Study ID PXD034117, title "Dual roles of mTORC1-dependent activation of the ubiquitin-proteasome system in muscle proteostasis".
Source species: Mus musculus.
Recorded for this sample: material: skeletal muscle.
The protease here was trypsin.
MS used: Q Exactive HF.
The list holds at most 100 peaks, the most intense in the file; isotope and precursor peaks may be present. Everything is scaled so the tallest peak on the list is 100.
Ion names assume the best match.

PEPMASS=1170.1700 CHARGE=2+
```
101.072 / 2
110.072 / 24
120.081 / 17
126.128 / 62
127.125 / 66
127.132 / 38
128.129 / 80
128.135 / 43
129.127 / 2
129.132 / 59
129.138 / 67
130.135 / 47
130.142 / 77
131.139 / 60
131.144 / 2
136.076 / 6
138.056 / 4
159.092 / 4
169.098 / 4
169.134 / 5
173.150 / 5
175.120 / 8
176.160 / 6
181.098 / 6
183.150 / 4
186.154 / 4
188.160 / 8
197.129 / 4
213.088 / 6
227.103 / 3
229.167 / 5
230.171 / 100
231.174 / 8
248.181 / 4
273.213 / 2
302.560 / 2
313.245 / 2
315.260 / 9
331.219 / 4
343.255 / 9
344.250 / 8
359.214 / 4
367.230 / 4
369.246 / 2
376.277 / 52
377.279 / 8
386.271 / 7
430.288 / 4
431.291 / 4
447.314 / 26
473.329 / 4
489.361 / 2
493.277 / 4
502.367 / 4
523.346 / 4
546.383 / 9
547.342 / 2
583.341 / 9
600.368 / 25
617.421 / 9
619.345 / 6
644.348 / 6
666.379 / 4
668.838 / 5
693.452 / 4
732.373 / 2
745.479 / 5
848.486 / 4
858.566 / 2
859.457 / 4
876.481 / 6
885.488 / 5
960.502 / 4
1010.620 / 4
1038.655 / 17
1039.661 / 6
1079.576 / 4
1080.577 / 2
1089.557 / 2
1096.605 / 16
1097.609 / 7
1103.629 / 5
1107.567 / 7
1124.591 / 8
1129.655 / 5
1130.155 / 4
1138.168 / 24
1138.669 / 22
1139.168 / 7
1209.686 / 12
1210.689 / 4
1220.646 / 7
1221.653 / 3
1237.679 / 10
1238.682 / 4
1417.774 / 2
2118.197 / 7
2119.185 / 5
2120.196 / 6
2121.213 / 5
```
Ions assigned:
mz,ion
376.28,y1
447.31,y2
546.38,y3
617.42,y4
745.48,y5
858.57,y6
386.27,b1
600.37,b3
876.48,b5
1124.59,b7
1237.68,b8
619.35,b8^2
430.29,y2-17
1038.66,y8-64
583.34,b3-17
859.46,b5-17
960.50,b6-17
1107.57,b7-17
1220.65,b8-17
1417.77,b10-64
732.37,b10-18^2
848.49,a5
1096.61,a7
1209.69,a8
1138.17,prec-64^2
101.07,immonium Q
120.08,immonium F
230.17,cleaved tag
126.13,reporter ion
127.13,reporter ion
127.13,reporter ion
128.13,reporter ion
128.14,reporter ion
129.13,reporter ion
129.13,reporter ion
129.14,reporter ion
130.14,reporter ion
130.14,reporter ion
131.14,reporter ion
131.14,reporter ion
231.17,cleaved tag iso1
377.28,y1 iso1
1039.66,y8-64 iso1
1097.61,a7 iso1
1138.67,prec-64^2 iso1
1139.17,prec-64^2 iso2
1210.69,a8 iso1
1221.65,b8-17 iso1
1238.68,b8 iso1
ID: (tmt)-RVDFETFLPM(ox)LQAVAK(tmt), very strong
PTMs: a TMT 6/10/11-plex tag on the N-terminus, oxidation on M10 and a TMT 6/10/11-plex tag on K16; Calculated mass: 2338.3125 Da; Error: +5.5 ppm; Explained intensity: 81%; Bond coverage: 11 of 15; Neutral mass: 2338.325 Da